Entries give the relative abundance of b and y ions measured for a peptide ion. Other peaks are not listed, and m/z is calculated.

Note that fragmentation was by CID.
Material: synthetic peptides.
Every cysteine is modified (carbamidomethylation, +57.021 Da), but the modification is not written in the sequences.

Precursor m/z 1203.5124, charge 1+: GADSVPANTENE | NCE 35
606.237|1 y5; 712.326|1 b8; 774.326|100 y7;
813.374|1 b9; 873.395|2 y8; 942.416|2 b10;
960.427|2 y9; 1056.459|2 b11; 1075.454|2 y10

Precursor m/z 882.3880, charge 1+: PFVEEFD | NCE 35
281.113|3 y2; 344.197|11 b3; 410.156|1 y3;
473.239|29 b4; 539.198|5 y4; 602.282|65 b5;
638.267|8 y5; 749.350|100 b6; 785.335|2 y6

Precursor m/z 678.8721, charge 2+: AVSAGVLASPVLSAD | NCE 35
205.082|1 y2; 292.114|5 y3; 386.203|4 b5;
405.198|6 y4; 485.272|48 b6; 504.266|1 y5;
598.356|13 b7; 601.319|23 y6; 669.393|42 b8;
688.351|43 y7; 756.425|20 b9; 759.388|17 y8;
872.472|100 y9; 952.546|10 b11; 1028.562|2 y11;
1065.630|18 b12; 1099.599|2 y12; 1152.662|10 b13

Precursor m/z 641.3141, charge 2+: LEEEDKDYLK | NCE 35
243.134|18 b2; 260.197|6 y2; 372.177|6 b3;
391.208|2 y6^2+; 423.260|56 y3; 455.729|2 y7^2+;
501.219|5 b4; 511.719|76 b8^2+; 520.251|100 y8^2+;
538.287|14 y4; 584.772|40 y9^2+; 616.246|21 b5;
666.382|35 y5; 744.341|5 b6; 781.409|25 y6;
859.368|58 b7; 910.452|31 y7; 1022.431|25 b8;
1039.494|70 y8; 1135.515|46 b9; 1168.537|6 y9

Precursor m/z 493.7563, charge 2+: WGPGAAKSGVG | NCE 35
244.108|5 b2; 334.679|1 b7^2+; 341.161|2 b3;
372.206|100 y9^2+; 398.182|3 b4; 400.717|4 y10^2+;
447.256|9 y5; 456.240|7 b10^2+; 469.219|10 b5;
518.293|13 y6; 540.257|6 b6; 589.330|4 y7;
646.352|4 y8; 668.352|2 b7; 743.405|15 y9;
800.426|6 y10; 812.405|1 b9

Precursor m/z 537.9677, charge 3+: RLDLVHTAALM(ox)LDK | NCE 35
353.694|22 y6^2+; 367.719|89 b6^2+; 385.219|33 b3;
418.243|67 b7^2+; 453.761|33 b8^2+; 489.280|44 b9^2+;
498.303|11 b4; 508.266|44 y9^2+; 522.259|22 y4;
597.372|100 b5; 614.342|33 y11^2+; 619.340|22 b11^2+;
635.343|78 y5; 706.380|89 y6; 733.395|56 b13^2+;
734.431|33 b6; 777.417|56 y7; 878.465|67 y8

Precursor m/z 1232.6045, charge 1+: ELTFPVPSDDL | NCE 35
546.241|100 y5; 588.303|2 b5; 645.309|1 y6;
687.371|23 b6; 742.362|66 y7; 871.456|4 b8;
889.430|34 y8; 986.483|7 b9; 990.478|16 y9;
1101.510|8 b10

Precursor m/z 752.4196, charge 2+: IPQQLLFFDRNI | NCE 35
339.203|3 b3; 402.246|13 y3; 462.751|2 y7^2+;
467.261|16 b4; 517.273|15 y4; 580.345|21 b5;
583.322|5 y9^2+; 629.851|21 b10^2+; 647.351|23 y10^2+;
664.341|43 y5; 686.872|69 b11^2+; 693.429|20 b6;
695.878|100 y11^2+; 811.410|56 y6; 840.498|10 b7;
924.494|48 y7; 987.566|8 b8; 1037.578|25 y8;
1102.593|11 b9; 1165.636|16 y9; 1258.694|3 b10;
1293.695|15 y10

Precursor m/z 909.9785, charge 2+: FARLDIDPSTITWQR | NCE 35
375.214|1 b3; 590.305|2 y4; 603.325|12 b5;
716.409|2 b6; 831.436|87 b7; 891.468|3 y7;
988.521|100 y8; 1103.548|3 y9; 1216.632|8 y10;
1229.652|1 b11; 1331.659|2 y11; 1444.743|1 y12;
1644.838|1 b14